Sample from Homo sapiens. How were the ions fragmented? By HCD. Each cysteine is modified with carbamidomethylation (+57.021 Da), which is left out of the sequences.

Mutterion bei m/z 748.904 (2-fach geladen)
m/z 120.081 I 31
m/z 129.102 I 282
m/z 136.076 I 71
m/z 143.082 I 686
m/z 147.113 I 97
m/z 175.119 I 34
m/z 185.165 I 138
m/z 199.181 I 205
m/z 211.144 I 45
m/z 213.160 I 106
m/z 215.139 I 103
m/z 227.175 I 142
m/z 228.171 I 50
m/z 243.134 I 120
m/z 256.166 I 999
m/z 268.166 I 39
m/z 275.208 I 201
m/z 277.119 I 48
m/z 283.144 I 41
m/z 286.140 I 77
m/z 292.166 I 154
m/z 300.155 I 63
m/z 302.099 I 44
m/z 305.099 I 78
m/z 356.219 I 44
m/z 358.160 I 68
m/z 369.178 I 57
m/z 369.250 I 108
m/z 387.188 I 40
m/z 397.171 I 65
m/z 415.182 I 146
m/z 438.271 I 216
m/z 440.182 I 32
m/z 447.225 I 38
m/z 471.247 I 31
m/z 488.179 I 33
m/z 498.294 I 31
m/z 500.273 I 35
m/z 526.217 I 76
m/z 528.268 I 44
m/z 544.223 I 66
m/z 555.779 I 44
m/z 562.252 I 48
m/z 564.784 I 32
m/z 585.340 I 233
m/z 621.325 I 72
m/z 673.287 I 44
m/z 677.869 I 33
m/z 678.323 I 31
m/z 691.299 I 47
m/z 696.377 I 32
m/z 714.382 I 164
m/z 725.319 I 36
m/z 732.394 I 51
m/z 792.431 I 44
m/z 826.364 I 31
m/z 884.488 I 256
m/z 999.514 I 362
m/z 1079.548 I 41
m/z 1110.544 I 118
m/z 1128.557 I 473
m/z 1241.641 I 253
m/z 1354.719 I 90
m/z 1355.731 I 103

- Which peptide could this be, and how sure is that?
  {"[Carbamyl]-VLLEDGIEFYKK": "almost certain, 99%"}

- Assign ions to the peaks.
  Imm-F at 120.081 | y1-H2O at 129.102 | Imm-Y at 136.076 | b1 at 143.082 | y1 at 147.113 | internal-LL-CO at 199.181 | internal-LE-CO at 215.139 | internal-LL at 227.175 | a2 at 228.171 | internal-LE at 243.134 | b2 at 256.166 | y2 at 275.208 | internal-EF at 277.119 | internal-DGI at 286.140 | internal-YK at 292.166 | internal-GIE at 300.155 | internal-EDG at 302.099 | internal-LLE at 356.219 | internal-LED at 358.160 | b3 at 369.250 | internal-LEDG at 415.182 | y3 at 438.271 | internal-EFY at 440.182 | internal-GIEF at 447.225 | internal-LLED at 471.247 | b4 at 498.294 | y9-H2O^2 at 555.779 | y9^2 at 564.784 | y4 at 585.340 | y10^2 at 621.325 | y11^2 at 677.869 | y5-H2O at 696.377 | y5 at 714.382 | y7 at 884.488 | y8 at 999.514 | y9-H2O at 1110.544 | y9 at 1128.557 | y10 at 1241.641 | y11 at 1354.719 | y11+i at 1355.731

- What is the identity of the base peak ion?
  m/z: 256.166 | Ion: b2 | Description: the first 2 residues (VL), charge 1+

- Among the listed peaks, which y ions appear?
  y1, y2, y3, y4, y5, y7, y8, y9, y10 and y11.